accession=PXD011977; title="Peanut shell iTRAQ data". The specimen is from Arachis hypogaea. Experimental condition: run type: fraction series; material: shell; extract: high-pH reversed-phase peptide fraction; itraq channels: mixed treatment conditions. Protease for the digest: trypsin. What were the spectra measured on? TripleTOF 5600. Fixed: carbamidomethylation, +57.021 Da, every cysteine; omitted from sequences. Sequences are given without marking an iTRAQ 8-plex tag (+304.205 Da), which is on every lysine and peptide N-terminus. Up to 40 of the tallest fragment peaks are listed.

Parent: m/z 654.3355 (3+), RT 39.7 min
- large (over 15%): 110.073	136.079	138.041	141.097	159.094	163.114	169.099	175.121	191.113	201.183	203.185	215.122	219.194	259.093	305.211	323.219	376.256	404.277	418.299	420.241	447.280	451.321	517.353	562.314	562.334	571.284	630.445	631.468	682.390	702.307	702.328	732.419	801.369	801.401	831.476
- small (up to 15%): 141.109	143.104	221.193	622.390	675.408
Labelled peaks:
110.073: imm H
175.121: y1
376.256: b1
447.280: b2
562.314: b3
571.284: y5
675.408: b4
702.328: y6
732.419: b5
801.401: y7
831.476: b6
Proposed peptide: AADLGVESIVMGMAHR, probability 0.99
Modifications: only the fixed ones; Matched intensity: 38%; Bonds covered: 10 of 15; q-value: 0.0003; Measured neutral mass: 1959.985 Da